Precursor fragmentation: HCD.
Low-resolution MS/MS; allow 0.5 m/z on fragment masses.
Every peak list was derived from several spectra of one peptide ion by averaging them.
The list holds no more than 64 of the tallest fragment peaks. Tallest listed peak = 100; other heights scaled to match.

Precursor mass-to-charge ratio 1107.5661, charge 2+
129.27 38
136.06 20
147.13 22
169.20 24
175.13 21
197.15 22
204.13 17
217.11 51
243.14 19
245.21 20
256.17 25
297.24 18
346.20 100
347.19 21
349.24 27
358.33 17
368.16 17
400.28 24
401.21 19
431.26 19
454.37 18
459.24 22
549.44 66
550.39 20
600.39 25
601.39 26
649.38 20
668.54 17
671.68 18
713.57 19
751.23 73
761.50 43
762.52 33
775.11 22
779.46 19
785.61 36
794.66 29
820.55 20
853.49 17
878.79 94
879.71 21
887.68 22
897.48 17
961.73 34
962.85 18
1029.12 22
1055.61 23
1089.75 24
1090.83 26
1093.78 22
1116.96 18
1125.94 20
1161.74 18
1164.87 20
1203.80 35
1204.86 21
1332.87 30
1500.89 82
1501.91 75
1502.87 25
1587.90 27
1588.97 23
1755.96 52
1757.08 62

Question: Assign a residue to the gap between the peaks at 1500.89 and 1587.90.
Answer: Measured gap 87.01 versus residue mass 87.03: a match to serine (S).

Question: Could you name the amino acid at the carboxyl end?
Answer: Arginine (R).

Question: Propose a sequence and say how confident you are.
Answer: TDEIPASPAENQSILVSLSSR (near certain, 99%)

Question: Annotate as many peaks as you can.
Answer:
175.13	y1
217.11	b2
245.21	y2-NH3
346.20	b3
349.24	y3
431.26	a4
459.24	b4
549.44	y5
550.39	y5 M+1
751.23	y14++
761.50	y7
785.61	y15-H2O++
794.66	y15++
878.79	y17++
961.73	y9
962.85	y9 M+1
1089.75	y10
1203.80	y11
1204.86	y11 M+1
1332.87	y12
1500.89	y14
1501.91	y14 M+1
1587.90	y15
1588.97	y15 M+1
1755.96	y17
1757.08	y17 M+1

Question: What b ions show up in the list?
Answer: b2, b3 and b4.

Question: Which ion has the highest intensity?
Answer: m/z: 346.20 | Ion: b3 | Description: the first 3 residues (TDE), charge 1+

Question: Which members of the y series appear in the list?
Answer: y1, y3, y5, y7, y9, y10, y11, y12, y14, y15 and y17.

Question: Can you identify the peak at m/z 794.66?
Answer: Identity of m/z 794.66: y15++ - the last 15 residues (SPAENQSILVSLSSR), charge 2+.